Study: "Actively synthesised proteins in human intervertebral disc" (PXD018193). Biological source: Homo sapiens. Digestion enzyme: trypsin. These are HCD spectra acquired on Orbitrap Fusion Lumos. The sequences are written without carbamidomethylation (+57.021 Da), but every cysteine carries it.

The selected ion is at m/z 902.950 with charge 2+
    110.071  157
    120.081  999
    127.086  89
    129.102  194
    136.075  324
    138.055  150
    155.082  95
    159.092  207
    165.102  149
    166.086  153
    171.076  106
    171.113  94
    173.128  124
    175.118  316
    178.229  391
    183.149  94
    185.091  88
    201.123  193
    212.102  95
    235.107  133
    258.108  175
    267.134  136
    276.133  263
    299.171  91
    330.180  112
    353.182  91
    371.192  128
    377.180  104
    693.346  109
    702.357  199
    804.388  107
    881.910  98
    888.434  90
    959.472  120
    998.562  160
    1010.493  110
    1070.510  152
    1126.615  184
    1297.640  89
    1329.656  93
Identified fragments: y1 at 166.09 | y2 at 267.13 | y6 at 702.36 | y7 at 888.43 | y8 at 959.47 | y11 at 1329.66 | b2 at 201.12 | b11 at 1297.64 | y3-18 at 377.18 | y9-17 at 1070.51 | b3-18 at 330.18 | a2 at 173.13 | int GL at 171.11 | int SF at 235.11 | int QE at 258.11 | int FQ at 276.13 | int GLQ at 299.17 | int QEL-18 at 353.18 | int QEL at 371.19 | imm H at 110.07 | imm F at 120.08 | imm W at 159.09
Candidate peptides:
* LSFQELQAWHGLQTF (confidence 99%)
Formula: C85H121N21O23
Monoisotopic mass: 1803.8944 Da
Share of listed intensity explained: 58%
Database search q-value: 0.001
From protein: Semaphorin-3B (SEMA3B, Q13214)
Protein positions: 33-47
Cleavage: one end was not made by the enzyme
Order not shown by the fragments: L1-S2, F3-Q4, E5-Q7, H10-G11, L12-Q13